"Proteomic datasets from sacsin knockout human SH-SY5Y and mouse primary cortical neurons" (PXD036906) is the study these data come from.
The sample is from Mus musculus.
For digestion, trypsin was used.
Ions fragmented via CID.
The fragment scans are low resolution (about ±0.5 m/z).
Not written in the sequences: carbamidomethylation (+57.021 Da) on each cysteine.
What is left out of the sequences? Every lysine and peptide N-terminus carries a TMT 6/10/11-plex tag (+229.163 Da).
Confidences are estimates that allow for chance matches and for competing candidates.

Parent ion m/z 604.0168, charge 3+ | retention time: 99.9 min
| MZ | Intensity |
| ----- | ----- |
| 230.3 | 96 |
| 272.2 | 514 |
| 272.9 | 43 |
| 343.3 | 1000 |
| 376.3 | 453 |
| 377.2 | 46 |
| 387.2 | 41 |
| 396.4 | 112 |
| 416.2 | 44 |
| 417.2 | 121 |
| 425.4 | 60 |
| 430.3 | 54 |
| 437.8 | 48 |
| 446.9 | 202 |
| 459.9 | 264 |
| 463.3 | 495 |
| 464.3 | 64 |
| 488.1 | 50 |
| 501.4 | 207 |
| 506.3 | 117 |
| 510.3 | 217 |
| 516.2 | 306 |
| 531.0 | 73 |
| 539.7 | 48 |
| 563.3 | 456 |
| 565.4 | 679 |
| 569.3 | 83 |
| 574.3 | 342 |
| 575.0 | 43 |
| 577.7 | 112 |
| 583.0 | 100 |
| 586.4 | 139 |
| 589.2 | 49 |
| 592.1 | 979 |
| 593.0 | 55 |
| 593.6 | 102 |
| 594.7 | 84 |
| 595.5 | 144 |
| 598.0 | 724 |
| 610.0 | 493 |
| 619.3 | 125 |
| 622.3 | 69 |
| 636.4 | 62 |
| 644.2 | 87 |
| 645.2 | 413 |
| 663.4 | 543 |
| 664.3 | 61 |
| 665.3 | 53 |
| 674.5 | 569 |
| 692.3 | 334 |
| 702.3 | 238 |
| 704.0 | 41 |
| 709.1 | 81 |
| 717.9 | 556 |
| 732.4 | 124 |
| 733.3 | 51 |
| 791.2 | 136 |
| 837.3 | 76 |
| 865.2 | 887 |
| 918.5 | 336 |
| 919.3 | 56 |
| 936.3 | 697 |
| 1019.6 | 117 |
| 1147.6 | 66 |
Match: YLILN(+0.98)ATQAESK (good, 95%)
Modified residues: deamidation on N5
Elemental formula: C76[13C]8H138N16[15N]2O25
Explained intensity: 55%
Cleavages seen: 9 of 11
From protein: 14-3-3 protein beta/alpha (Ywhab, Q9CQV8)
Protein positions: 106-117
Order taken from the database: Y1-L2, N5-A6
Assigned peaks:
376.3	y1
377.2	y1 iso1
396.4	y5++
437.8	y6-H2O++
446.9	y6++
459.9	b6++
463.3	y2
464.3	y2 iso1
501.4	b7-H2O++
506.3	b2
510.3	b7++
539.7	y8++
565.4	b8-H2O++
574.3	b8++
592.1	y3
593.0	y3 iso1
598.0	prec-H2O+++
610.0	b9++
619.3	b3
663.4	y4
664.3	y4 iso1
674.5	b10++
709.1	b11-H2O++ or y11++
717.9	b11++
732.4	b4
733.3	b4 iso1
918.5	b6
919.3	b6 iso1
1019.6	b7
1147.6	b8